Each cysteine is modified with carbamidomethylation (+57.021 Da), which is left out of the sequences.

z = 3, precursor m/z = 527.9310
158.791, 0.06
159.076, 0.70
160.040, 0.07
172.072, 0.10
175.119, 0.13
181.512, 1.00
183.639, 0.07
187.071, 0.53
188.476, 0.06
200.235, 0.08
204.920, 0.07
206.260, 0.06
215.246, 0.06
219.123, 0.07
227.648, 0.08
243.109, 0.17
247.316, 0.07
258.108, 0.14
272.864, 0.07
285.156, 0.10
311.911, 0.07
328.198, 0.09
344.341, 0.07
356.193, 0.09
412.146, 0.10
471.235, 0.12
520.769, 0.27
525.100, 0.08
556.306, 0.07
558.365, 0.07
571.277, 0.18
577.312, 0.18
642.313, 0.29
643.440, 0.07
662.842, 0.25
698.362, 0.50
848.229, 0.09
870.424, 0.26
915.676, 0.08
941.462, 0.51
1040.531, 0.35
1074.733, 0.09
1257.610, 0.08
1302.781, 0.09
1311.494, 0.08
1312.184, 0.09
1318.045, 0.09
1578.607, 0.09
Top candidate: DAAGNIVADLAQMHR - firm, 99%
Modified residues: none; Molecular formula: C65H108N22O22S; Calculated mass: 1580.7729 Da; Precursor error: -1.1 ppm; Share of listed intensity explained: 61%; Cleavages seen: 9 of 14; Species: Chlamydomonas reinhardtii; Observed mass: 1580.771 Da
Peaks accounted for:
159.076 → a2
172.072 → internal-GN
175.119 → y1
187.071 → b2
243.109 → internal-AGN
258.108 → b3
285.156 → internal-GNI
356.193 → internal-AGNI
412.146 → b5-17
471.235 → y8^2+
520.769 → y9^2+
571.277 → y4
577.312 → y10^2+
642.313 → y5
662.842 → y12^2+
698.362 → y13^2+
870.424 → y7
941.462 → y8
1040.531 → y9

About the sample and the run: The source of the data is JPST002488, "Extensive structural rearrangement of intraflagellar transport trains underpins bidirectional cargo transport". Sample organism: Chlamydomonas reinhardtii. Experimental condition: strain: CC-4422 (dhc1b-3, mt+); genotype: dhc1b-3 temperature-sensitive dynein-2 heavy chain mutant; material: cilia; treatment: 34 °C for 10 hours, in situ DSSO cross-linking; medium: Tris-acetate-phosphate (TAP); extract: DSSO cross-linked peptides, size exclusion chromatography fraction; fraction: SEC B12. Proteins were subjected to digestion with trypsin. For these measurements the instrument was Orbitrap Eclipse.